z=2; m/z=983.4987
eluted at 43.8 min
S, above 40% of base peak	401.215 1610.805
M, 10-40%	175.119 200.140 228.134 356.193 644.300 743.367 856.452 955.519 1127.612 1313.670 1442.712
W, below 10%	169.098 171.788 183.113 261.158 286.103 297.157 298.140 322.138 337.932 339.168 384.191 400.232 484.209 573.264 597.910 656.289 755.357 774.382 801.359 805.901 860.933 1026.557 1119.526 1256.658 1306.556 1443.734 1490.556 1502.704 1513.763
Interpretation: NLQPAEGE[Methyl]SAVLVAGDPER [40%]
Assignments: 1610.805 is y(16) | 401.215 is y(3) | 200.140 is a(2) | 1313.670 is y(13) | 356.193 is b(3) | 856.452 is y(8) | 228.134 is b(2) | 1442.712 is y(14) | 644.300 is y(6) | 175.119 is y(1) | 955.519 is y(9) | 743.367 is y(7) | 860.933 is y(17)-H2O 2+ | 1026.557 is y(10) | 1513.763 is y(15) | 298.140 is int. PAE | 1256.658 is y(12) | 384.191 is y(3)-NH3 | 169.098 is int. PA | 339.168 is b(3)-NH3 | 573.264 is y(5) | 297.157 is int. QPA | 805.901 is y(16) 2+

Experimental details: Enzymatic digestion was performed using trypsin. Mass spectrometer used: Orbitrap Fusion Lumos.